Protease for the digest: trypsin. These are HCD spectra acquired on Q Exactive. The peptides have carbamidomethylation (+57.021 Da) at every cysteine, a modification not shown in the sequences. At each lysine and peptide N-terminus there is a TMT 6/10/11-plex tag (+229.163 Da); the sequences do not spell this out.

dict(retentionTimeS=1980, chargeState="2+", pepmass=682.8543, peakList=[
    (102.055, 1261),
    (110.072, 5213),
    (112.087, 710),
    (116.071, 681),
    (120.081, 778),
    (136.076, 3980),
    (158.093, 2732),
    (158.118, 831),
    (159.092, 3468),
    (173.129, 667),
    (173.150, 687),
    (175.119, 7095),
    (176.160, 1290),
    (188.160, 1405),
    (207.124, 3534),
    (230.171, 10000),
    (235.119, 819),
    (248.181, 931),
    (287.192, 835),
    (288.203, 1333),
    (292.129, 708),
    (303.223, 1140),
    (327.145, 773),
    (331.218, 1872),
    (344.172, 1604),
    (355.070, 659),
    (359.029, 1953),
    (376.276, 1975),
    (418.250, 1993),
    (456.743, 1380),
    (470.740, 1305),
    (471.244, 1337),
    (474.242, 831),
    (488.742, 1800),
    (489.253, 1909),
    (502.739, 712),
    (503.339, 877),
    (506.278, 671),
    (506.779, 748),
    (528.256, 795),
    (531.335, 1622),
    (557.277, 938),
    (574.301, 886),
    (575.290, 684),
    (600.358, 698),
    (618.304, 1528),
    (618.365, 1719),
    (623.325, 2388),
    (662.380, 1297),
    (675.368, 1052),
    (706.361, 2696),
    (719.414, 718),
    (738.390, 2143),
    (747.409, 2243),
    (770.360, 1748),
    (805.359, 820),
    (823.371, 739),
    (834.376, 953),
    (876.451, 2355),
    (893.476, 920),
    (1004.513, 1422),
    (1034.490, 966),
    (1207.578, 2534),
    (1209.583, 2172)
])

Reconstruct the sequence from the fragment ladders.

The precursor ion at m/z 682.8543 carries charge 2+, so its neutral mass is 1363.694 Da.

y series, read from the C-terminus, starting from water plus a proton (19.018):
y1 175.119: +156.101 = R
y3 489.253: +314.134 = perhaps Q + W (order unknown)
y4 618.304: +129.051 = E
y6 834.376: +216.072 = perhaps D + T, or E + S (order unknown)
y8 1034.490: +200.114 = perhaps L/I + S, or T + V (order unknown)
From the last y ion to the intact peptide (MH+): 330.21 = T with the terminal +229.16

b series, read from the N-terminus, starting from a proton (1.007):
b1 331.218: +330.211 = T with the terminal +229.16
b2 418.250: +87.032 = S
b3 531.335: +113.085 = L/I
b4 618.365: +87.030 = S
b5 747.409: +129.044 = E
b6 876.451: +129.042 = E
b7 1004.513: +128.062 = Q
Interval from the last b ion to the full peptide (MH+ less H2O): 342.18 = perhaps R + W (order unknown)

b 1004.513 plus y 175.119 differs from the neutral mass plus two protons by 186.08 = W

The matching sequence is TSLSEEQWR, which has a calculated mass of 1363.693 Da. These steps cannot tell L from I.

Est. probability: 99%
Matched peaks:
m/z 230.17: tag ion
m/z 175.12: y(1)
m/z 159.09: immonium W
m/z 158.09: y(1)-17
m/z 876.45: b(6)
m/z 747.41: b(5)
m/z 418.25: b(2)
m/z 489.25: y(3)
m/z 331.22: b(1)
m/z 618.37: b(4)
m/z 531.34: b(3)
m/z 344.17: y(2)-17
m/z 618.30: y(4)
m/z 1004.51: b(7)
m/z 471.24: y(3)-18
m/z 102.06: immonium E
m/z 303.22: a(1)
m/z 1034.49: y(8)
m/z 834.38: y(6)
m/z 503.34: a(3)
m/z 719.41: a(5)
m/z 112.09: immonium R-17
m/z 600.36: b(4)-18